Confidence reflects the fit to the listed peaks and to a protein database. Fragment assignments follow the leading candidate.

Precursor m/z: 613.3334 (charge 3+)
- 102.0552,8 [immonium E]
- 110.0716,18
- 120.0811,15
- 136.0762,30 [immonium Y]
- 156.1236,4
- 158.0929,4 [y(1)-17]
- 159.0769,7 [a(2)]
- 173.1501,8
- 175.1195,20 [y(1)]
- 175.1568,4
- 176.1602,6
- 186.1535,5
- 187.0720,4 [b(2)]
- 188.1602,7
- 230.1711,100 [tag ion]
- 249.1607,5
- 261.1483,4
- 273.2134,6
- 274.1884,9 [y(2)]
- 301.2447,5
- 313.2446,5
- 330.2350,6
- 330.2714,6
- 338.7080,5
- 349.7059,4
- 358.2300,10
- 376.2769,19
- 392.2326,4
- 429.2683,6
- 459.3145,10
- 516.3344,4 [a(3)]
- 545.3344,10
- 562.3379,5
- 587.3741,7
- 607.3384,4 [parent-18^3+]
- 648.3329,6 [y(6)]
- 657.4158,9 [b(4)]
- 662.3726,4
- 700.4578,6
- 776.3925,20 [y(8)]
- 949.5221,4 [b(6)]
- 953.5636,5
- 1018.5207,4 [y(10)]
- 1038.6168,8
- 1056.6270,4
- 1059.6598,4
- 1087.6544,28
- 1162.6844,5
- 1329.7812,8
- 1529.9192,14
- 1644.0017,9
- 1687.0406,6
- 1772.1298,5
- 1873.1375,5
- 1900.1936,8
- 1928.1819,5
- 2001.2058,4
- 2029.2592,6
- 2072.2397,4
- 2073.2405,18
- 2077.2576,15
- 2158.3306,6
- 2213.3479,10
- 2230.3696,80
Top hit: DAK(tmt)LYEIGAGTSEVR
How sure: highly likely, 95%
Also possible: none in contention
Chemical formula: C77[13C]4H133N20[15N]O27 | Theoretical neutral mass: 1836.9784 Da | Precursor error: -0.0 ppm | Share of listed intensity explained: 34% | Bond coverage: 8 of 14 | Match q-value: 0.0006 | Protein match: Isovaleryl-CoA dehydrogenase, mitochondrial (IVD, P26440) | Location: 399-413 | Residues the ladder does not order: D1-A2, K3-L4, G8-A9, G10-E13

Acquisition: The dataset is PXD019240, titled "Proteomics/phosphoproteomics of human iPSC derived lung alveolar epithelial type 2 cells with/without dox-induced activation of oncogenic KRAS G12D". The sample was taken from Homo sapiens. Experimental condition: strain: iPSC line with NKX2-1 GFP and SFTPC tdTomato reporters; material: iPSC-derived alveolar epithelial type 2 cells; genotype: doxycycline-inducible KRAS G12D in AAVS1; extract: whole proteome; tmt mix: doxycycline vs vehicle. Digested with trypsin. Which instrument? Q Exactive HF-X. Processing: isotope clusters collapsed and converted to charge 1; other peaks left as measured.